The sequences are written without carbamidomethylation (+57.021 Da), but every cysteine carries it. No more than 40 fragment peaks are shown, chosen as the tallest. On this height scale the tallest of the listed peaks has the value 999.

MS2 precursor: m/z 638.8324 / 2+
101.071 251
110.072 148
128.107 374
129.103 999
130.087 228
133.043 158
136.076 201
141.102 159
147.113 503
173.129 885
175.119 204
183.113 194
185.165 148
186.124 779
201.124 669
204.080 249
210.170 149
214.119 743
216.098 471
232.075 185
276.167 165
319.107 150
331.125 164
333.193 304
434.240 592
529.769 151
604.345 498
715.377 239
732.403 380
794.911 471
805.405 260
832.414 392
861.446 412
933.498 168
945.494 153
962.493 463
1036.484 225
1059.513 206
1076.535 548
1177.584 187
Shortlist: {"VTNTEQGITWK": "near certain, 99%"}
Modifications: none | Chemical formula: C56H89N15O19 | Monoisotopic mass: 1275.6459 Da | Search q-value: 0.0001 | From protein: Uncharacterized protein LOC116299739 (LOC116299739, A0A6P8IAS4) | Observed mass: 1275.650 Da | Specificity: one end was not made by the enzyme
Peak identities:
- y1-H2O, 129.103
- a2, 173.129
- b2, 201.124
- y3, 434.240
- y9, 1076.535
- y1, 147.113
- y5, 604.345
- int. TN, 216.098
- y8, 962.493
- y7, 861.446
- y6, 732.403
- y2, 333.193
- Q immonium, 101.071
- y6-NH3, 715.377
- y1-NH3, 130.087
- y9-NH3, 1059.513
- b2-H2O, 183.113
- y10, 1177.584
- y9-H2O++, 529.769

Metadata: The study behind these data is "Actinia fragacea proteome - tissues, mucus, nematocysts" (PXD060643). This one is from Actinia fragacea. The sample: extract: SDT buffer protein extract, trypsin digest. Protease: trypsin. Acquired on Q Exactive HF with HCD.